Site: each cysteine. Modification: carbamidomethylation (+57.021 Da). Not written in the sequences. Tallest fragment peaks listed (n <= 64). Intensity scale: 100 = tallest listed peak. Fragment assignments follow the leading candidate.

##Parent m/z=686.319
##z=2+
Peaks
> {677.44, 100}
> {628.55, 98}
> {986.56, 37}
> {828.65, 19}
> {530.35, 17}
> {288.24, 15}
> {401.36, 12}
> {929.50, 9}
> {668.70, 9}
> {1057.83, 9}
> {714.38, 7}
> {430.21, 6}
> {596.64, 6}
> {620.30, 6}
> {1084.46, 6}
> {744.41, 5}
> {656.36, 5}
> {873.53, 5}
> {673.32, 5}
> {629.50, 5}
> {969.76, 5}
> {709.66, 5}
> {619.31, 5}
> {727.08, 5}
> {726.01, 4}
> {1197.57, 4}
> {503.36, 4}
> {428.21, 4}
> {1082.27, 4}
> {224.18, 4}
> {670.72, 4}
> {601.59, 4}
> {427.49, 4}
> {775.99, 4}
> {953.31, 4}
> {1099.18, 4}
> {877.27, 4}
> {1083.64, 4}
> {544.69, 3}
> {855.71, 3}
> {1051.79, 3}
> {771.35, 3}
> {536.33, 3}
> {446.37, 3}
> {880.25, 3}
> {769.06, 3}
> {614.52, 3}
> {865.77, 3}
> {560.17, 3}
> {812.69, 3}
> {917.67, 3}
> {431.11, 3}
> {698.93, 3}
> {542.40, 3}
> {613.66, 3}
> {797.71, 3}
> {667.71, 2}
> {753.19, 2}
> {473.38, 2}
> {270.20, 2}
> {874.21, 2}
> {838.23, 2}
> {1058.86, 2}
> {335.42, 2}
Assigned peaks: 288.24 [y2]; 401.36 [y3]; 530.35 [y4]; 714.38 [y6]; 828.65 [y7]; 929.50 [y8]; 986.56 [y9]; 1057.83 [y10]; 771.35 [b7]; 1084.46 [b10]; 1197.57 [b11]; 270.20 [y2-H2O]; 446.37 [b5-H3PO4]; 560.17 [b6-H3PO4]; 673.32 [b7-H3PO4]; 753.19 [b7-H2O]; 744.41 [b8-H3PO4]; 873.53 [b9-H3PO4]; 953.31 [b9-H2O]; 677.44 [prec-H2O^2]; 1058.86 [y10 iso1]
Proposed sequence: S[+79.9663]M[+15.9949]AGTNLAEILR
Estimated probability: 99%
Theoretical neutral mass: 1370.6265 Da
Explained intensity: 52%
Bond coverage: 10 of 11
Precursor neutral mass: 1370.623 Da

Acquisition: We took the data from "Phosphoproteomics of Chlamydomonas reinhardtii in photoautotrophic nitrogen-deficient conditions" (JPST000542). Peptides were produced with trypsin as the protease. Tandem mass spectra were obtained on LTQ Orbitrap. Fragment m/z values are accurate only to about 0.5.